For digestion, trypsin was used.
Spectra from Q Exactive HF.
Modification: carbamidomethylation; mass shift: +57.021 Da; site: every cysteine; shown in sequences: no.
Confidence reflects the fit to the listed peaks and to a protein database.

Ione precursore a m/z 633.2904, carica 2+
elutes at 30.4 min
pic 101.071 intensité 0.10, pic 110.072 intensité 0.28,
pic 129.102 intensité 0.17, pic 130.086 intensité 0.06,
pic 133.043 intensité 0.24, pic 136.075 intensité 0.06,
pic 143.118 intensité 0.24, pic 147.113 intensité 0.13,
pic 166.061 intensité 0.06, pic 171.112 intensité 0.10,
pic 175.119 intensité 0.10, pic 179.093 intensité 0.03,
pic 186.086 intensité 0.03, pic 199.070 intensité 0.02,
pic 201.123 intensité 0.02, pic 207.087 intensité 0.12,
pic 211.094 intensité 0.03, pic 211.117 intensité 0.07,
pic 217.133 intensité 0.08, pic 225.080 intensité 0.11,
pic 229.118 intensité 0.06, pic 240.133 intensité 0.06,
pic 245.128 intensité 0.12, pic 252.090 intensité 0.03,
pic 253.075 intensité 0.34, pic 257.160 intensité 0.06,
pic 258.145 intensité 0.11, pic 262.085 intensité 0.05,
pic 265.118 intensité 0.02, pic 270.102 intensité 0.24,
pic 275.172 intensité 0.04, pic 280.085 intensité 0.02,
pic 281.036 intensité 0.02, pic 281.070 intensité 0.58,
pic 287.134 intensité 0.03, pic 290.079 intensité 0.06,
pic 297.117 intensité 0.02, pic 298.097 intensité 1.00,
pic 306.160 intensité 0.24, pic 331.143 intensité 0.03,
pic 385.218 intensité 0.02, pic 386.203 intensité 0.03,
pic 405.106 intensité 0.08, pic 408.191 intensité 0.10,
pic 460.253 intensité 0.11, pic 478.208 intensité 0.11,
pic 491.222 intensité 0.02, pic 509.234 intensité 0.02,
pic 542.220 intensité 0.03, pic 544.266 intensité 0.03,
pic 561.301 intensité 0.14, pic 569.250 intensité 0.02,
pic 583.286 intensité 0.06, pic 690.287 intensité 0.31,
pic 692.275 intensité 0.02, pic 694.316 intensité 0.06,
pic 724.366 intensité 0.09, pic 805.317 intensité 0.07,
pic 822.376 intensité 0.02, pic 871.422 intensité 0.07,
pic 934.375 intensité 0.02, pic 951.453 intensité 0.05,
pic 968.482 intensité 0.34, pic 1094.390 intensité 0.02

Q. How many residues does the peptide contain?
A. Its length is 10 residues.

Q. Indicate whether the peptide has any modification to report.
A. No, none to report.

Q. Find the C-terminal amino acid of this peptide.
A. K = lysine.

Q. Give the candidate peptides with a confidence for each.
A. CHPFYTGQQK - 99%

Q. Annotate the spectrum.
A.
ion	m/z
imm. Q	101.071
imm. H	110.072
y1-H2O	129.102
y1-NH3	130.086
a1	133.043
imm. Y	136.075
y1	147.113
int(GQ)	186.086
int(PF-CO)	217.133
int(PF)	245.128
y2-H2O	257.160
y2-NH3	258.145
int(YT)	265.118
a2	270.102
y2	275.172
b2-H2O	280.085
int(TGQ)	287.134
b2	298.097
y3-H2O	385.218
y3-NH3	386.203
int(PFY)	408.191
y4	460.253
b4	542.220
y5	561.301
y6	724.366
y8-NH3	951.453
y8	968.482

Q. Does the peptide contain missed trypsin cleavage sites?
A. None present.